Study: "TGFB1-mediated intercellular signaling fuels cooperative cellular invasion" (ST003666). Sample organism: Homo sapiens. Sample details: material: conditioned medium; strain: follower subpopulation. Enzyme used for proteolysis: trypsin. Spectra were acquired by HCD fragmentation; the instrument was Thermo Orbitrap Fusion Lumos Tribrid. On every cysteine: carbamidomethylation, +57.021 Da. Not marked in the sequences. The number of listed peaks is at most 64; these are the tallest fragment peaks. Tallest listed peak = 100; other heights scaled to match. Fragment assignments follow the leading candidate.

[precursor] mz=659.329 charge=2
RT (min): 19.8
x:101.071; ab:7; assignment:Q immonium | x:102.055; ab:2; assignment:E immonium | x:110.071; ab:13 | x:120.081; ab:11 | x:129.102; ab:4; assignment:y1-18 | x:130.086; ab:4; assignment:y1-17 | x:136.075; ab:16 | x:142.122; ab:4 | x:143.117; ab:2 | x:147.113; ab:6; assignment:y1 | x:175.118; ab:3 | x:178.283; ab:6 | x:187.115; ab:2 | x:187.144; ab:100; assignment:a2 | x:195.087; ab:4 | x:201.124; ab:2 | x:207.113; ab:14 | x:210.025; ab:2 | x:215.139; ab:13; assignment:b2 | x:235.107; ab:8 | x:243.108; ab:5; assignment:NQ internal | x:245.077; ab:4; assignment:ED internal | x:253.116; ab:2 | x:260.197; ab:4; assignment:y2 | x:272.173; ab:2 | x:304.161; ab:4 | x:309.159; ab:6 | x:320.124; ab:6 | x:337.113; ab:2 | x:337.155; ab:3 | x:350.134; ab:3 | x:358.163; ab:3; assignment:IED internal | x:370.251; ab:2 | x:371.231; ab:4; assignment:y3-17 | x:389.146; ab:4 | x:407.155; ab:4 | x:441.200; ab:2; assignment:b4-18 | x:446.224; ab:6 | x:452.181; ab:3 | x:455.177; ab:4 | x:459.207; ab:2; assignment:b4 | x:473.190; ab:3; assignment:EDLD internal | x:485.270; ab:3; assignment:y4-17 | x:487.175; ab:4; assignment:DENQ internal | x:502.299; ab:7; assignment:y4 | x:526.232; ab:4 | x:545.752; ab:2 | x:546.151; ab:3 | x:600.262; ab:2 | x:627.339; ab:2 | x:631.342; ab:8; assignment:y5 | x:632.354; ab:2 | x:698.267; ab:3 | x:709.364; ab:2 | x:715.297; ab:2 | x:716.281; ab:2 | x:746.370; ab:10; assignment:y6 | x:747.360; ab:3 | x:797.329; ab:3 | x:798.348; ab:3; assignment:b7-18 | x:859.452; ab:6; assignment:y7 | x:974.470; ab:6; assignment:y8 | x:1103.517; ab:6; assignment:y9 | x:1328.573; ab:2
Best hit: TIEDLDENQLK
P(correct): 99%
Mods: none; Intensity explained: 56%; Backbone bonds with an ion: 8 of 10; Order not fixed by the main ion series: T1-I2, N8-Q9